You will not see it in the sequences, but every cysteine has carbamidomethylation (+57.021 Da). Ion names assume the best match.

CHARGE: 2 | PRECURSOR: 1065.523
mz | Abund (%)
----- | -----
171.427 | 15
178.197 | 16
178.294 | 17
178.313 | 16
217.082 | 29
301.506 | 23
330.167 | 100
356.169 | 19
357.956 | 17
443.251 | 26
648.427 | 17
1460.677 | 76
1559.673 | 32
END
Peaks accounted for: 1460.677 is y12; 217.082 is b2; 330.167 is b3; 443.251 is b4
Potential peptides:
1. SELLQVSQQSDQQQQQQK (0.60)
Neutral mass: 2129.031 Da

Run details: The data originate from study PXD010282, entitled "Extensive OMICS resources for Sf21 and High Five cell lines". The study covers Spodoptera frugiperda and Trichoplusia ni. The sample: strain: High Five; material: cells; extract: tryptic peptides, high pH reversed-phase prefractionated; method: MaxQuant Andromeda peak list, HCD FTMS. Digestion of the proteins employed trypsin. The peak lists were processed by MaxQuant, which moves fragments of known charge to their 1+ m/z.